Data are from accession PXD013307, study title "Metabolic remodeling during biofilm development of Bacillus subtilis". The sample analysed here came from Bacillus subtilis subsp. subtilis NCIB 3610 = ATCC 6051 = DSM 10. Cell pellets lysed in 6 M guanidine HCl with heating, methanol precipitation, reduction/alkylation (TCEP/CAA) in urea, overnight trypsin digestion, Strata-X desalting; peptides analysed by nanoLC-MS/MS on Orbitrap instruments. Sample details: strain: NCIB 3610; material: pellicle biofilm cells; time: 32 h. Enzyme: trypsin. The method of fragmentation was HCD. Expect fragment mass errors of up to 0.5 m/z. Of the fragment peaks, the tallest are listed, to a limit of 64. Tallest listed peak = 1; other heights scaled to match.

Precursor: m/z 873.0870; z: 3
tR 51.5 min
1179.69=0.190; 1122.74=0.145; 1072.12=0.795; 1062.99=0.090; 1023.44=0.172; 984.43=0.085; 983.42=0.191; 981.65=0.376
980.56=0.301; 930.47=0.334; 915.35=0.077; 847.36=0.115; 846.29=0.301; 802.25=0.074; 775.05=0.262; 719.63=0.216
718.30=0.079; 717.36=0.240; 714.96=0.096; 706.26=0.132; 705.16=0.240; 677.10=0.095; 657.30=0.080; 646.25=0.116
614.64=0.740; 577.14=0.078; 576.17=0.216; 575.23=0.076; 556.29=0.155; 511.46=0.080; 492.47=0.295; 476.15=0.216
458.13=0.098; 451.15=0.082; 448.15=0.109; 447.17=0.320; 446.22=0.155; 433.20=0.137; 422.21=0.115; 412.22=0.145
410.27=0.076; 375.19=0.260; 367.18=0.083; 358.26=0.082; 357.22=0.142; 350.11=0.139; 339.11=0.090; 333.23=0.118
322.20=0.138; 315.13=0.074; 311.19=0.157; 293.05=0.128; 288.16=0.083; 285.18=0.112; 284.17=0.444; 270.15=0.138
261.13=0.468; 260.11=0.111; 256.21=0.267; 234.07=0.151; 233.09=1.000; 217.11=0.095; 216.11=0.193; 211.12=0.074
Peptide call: M(ox)INTPWYEEPIPFHEAAEIGTR, 99%
Mods: oxidation on M1
Mass error: +2.8 ppm
Intensity explained: 39%
Cleavages seen: 12 of 21
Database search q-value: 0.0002
From protein: Stage IV sporulation protein A (spoIVA, P35149)
Species: Bacillus subtilis
Observed mass: 2616.239 Da
Peak assignments: 233.09 [a2], 261.13 [b2], 288.16 [y5^2+], 315.13 [y3-H2O], 333.23 [y3], 375.19 [b3], 446.22 [y4], 458.13 [b4-H2O], 476.15 [b4], 575.23 [y5], 614.64 [y11^2+], 646.25 [y6], 714.96 [y18^3+], 717.36 [y7], 718.30 [y7 iso1], 719.63 [y13^2+], 846.29 [y8], 847.36 [y8 iso1], 983.42 [y9], 984.43 [y9 iso1], 1023.44 [a8 or y17^2+]